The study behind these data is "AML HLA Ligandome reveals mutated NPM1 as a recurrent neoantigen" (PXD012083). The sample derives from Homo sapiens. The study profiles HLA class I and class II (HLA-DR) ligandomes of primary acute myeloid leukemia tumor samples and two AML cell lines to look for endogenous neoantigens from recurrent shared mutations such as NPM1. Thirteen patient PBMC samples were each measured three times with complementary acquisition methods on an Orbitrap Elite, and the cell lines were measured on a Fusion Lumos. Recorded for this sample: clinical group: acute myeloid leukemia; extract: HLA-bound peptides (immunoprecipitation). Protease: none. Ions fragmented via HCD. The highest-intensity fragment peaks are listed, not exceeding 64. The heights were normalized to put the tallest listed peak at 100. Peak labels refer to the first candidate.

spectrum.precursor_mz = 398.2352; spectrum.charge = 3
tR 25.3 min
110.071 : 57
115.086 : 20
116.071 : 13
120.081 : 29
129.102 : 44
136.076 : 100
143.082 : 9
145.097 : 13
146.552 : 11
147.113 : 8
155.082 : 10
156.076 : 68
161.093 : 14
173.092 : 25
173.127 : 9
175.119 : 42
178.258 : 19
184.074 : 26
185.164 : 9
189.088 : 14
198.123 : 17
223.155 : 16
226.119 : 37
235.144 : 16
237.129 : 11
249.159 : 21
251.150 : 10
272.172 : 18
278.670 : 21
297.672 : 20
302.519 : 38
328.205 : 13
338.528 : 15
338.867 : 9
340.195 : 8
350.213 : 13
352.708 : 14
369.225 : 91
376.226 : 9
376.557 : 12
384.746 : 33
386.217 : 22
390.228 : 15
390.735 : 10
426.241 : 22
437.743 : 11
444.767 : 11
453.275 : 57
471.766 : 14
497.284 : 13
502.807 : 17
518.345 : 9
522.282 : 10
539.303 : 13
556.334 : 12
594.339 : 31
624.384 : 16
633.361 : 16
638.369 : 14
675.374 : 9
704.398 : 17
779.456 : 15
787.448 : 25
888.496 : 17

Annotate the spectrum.
y1 = 175.119, y4 = 556.334, y4 2+ = 278.670, y5 2+ = 328.205, y6 2+ = 384.746, y7 2+ = 453.275, y7 3+ = 302.519, y8 2+ = 502.807, y9 3+ = 369.225, b2 = 189.088, y4-NH3 = 539.303, y5-NH3 = 638.369, y7-NH3 2+ = 444.767, a2 = 161.093, immonium H = 110.071

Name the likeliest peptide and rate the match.
* STVHIVPQRR (confidence 99%)